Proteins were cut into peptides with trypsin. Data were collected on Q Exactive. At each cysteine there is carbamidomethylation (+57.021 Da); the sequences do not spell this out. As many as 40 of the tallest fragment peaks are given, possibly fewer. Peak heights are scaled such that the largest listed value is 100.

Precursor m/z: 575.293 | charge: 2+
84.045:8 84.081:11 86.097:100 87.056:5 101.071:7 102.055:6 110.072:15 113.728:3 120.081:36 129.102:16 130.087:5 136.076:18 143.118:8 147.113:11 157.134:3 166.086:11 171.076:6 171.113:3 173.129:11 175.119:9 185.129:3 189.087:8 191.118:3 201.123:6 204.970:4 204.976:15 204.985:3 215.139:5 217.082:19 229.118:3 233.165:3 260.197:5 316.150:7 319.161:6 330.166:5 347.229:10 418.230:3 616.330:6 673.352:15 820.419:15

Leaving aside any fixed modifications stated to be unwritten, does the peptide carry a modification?
No, there is none to report.

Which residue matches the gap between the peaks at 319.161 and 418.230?
The spacing comes out at 99.069. That corresponds to valine (V), residue mass 99.068.

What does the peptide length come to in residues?
11 amino acid residues.

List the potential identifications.
1. TDIFGPTVGDK (99%)

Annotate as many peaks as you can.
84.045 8 ?
84.081 11 imm. K-NH3
86.097 100 imm. L/I
87.056 5 ?
101.071 7 ?
102.055 6 ?
110.072 15 ?
113.728 3 ?
120.081 36 imm. F
129.102 16 y1-H2O
130.087 5 y1-NH3
136.076 18 ?
143.118 8 ?
147.113 11 y1
157.134 3 ?
166.086 11 ?
171.076 6 ?
171.113 3 ?
173.129 11 internal-TV-CO
175.119 9 ?
185.129 3 ?
189.087 8 a2
191.118 3 ?
201.123 6 internal-TV
204.970 4 ?
204.976 15 ?
204.985 3 ?
215.139 5 ?
217.082 19 b2
229.118 3 internal-DI
233.165 3 ?
260.197 5 ?
316.150 7 ?
319.161 6 y3
330.166 5 b3
347.229 10 ?
418.230 3 y4
616.330 6 y6
673.352 15 y7
820.419 15 y8

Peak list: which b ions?
b2 and b3.

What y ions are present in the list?
y1, y3, y4, y6, y7 and y8.

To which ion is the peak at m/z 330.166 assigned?
m/z 330.166 is identified as b3, representing the first 3 residues (TDI), charge 1+.

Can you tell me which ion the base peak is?
The annotation at m/z 86.097 is imm. L/I, which stands for the immonium ion of leucine or isoleucine.